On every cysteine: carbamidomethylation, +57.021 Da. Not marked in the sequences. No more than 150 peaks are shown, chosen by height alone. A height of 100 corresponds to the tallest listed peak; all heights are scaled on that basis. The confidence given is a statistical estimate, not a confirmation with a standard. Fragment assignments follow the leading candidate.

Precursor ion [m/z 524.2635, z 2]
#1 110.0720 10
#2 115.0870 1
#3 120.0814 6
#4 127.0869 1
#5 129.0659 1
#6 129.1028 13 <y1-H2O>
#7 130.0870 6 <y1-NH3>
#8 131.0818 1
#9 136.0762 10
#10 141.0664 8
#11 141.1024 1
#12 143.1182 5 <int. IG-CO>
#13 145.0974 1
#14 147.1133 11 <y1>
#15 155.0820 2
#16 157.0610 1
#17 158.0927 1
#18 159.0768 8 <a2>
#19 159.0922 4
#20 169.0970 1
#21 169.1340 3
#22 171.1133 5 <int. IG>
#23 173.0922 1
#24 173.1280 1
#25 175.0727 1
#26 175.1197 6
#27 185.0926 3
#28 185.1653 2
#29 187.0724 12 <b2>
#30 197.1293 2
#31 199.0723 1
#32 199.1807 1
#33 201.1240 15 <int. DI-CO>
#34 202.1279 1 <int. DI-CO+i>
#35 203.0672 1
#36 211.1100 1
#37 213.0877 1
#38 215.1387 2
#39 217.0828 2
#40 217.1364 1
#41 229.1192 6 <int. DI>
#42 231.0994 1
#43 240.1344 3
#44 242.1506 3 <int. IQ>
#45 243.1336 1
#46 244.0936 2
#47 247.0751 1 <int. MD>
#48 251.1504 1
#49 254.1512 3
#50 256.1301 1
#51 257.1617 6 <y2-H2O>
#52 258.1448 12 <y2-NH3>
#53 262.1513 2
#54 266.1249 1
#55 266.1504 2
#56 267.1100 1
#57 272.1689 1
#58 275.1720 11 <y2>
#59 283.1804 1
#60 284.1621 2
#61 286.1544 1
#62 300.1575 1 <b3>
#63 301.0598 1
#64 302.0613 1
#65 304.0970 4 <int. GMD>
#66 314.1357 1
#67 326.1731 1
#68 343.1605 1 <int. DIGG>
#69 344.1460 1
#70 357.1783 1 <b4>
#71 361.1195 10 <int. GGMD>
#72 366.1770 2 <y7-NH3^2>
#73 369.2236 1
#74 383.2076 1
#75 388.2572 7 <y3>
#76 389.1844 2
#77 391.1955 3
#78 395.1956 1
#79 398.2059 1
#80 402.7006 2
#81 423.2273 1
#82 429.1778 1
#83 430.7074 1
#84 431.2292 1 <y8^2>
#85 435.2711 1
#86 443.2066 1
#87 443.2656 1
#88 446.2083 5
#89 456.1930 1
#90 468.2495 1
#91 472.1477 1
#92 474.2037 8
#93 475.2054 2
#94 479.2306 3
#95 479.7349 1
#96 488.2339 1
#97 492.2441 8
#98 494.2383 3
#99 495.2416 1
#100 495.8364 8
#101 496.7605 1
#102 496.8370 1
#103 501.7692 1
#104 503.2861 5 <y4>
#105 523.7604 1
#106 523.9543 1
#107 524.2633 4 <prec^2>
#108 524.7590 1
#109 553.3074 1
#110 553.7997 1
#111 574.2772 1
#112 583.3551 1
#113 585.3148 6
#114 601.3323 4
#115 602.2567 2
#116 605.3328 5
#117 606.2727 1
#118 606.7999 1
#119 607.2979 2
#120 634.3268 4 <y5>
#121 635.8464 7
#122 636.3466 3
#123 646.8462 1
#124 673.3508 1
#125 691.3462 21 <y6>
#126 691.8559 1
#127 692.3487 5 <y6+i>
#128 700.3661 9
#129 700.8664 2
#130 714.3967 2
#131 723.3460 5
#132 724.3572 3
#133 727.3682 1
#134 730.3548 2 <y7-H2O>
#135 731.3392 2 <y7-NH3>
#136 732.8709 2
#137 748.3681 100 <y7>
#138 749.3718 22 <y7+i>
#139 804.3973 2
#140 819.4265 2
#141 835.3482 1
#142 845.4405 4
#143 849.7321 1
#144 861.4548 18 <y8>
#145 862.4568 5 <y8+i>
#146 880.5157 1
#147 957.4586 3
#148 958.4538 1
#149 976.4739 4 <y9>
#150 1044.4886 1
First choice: ADIGGMDIQK (confidence 0.99)
Modified residues: none; Error: +5.5 ppm; Explained intensity: 57%; Bonds covered: 9 of 9; Source protein: 26S proteasome regulatory subunit 6B (PSMC4, P43686); Taxon: Homo sapiens; Precursor neutral mass: 1046.512 Da; Stretches of unproven order: none

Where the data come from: This one is from Homo sapiens. Precursor fragmentation: HCD.